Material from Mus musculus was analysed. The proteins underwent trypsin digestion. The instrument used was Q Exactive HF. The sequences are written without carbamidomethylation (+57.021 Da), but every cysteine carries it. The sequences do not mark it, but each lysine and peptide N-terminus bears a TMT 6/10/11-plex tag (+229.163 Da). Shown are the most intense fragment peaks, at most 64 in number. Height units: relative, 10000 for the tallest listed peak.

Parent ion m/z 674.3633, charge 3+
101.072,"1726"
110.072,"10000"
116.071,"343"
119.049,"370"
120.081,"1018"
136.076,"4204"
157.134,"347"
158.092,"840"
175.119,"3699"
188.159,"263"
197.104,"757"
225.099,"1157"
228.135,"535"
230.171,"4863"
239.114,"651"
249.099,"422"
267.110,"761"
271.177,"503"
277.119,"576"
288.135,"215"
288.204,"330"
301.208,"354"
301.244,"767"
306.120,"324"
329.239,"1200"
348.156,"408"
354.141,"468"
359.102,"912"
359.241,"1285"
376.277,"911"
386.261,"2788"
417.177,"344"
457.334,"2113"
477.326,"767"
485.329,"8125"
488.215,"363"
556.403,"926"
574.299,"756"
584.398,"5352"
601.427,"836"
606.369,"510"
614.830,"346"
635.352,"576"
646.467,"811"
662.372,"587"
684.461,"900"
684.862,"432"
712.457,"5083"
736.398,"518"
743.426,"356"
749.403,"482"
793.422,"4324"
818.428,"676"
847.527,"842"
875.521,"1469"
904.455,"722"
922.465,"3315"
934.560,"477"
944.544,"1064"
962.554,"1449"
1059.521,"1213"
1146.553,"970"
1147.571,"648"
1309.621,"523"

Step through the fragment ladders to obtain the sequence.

The precursor's neutral mass is 2020.068 Da, given m/z 674.3633 and charge 3+.

y series from the C-terminal end, starting value H2O + H+ (19.018):
y1 175.119: +156.101 = R
y2 288.204: +113.085 = L/I
y3 359.241: +71.037 = A
y5 635.352: +276.111 = maybe E + F; order not shown
y6 736.398: +101.046 = T
y7 793.422: +57.024 = G
y8 922.465: +129.043 = E
y9 1059.521: +137.056 = H
y10 1146.553: +87.032 = S
y11 1309.621: +163.068 = Y
MH+ exceeds the last y ion by 711.45, corresponding to a gap of unknown composition

We read the b series from the N-terminus, starting from a proton (1.007):
b1 329.239: +328.232 = V with the terminal +229.16
b2 386.261: +57.022 = G
b3 485.329: +99.068 = V
b4 584.398: +99.069 = V
b5 712.457: +128.059 = Q
b6 875.521: +163.064 = Y
b7 962.554: +87.033 = S

Together the steps give VGVVQYSHEGT{276.111}ALR, with each open stretch written as its mass. I and L are not distinguished.

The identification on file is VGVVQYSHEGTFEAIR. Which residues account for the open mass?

276.111 Da is FE, whose residues add up to 276.111.
Its calculated mass is 2020.058 Da, and the precursor gives 2020.068.

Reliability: 99%
Identified fragments: 110.072 is H immonium | 485.329 is b3 | 584.398 is b4 | 712.457 is b5 | 230.171 is whole tag | 793.422 is y7 | 136.076 is Y immonium | 175.119 is y1 | 922.465 is y8 | 386.261 is b2 | 457.334 is a3 | 101.072 is Q immonium | 875.521 is b6 | 962.554 is b7 | 359.241 is y3 | 1059.521 is y9 | 329.239 is b1 | 225.099 is internal-SH | 944.544 is b7-H2O | 120.081 is F immonium | 1146.553 is y10 | 556.403 is a4 | 684.461 is a5 | 847.527 is a6 | 158.092 is y1-NH3 | 301.244 is a1 | 267.110 is internal-HE | 197.104 is internal-SH-CO | 904.455 is y8-H2O | 239.114 is internal-HE-CO | 277.119 is internal-FE | 635.352 is y5 | 228.135 is internal-VQ | 1309.621 is y11 | 736.398 is y6 | 271.177 is y2-NH3 | 934.560 is a7 | 354.141 is internal-SHE | 684.862 is b11-H2O++ | 249.099 is internal-HE-H2O | 348.156 is internal-FEA | 614.830 is b9++ | 288.204 is y2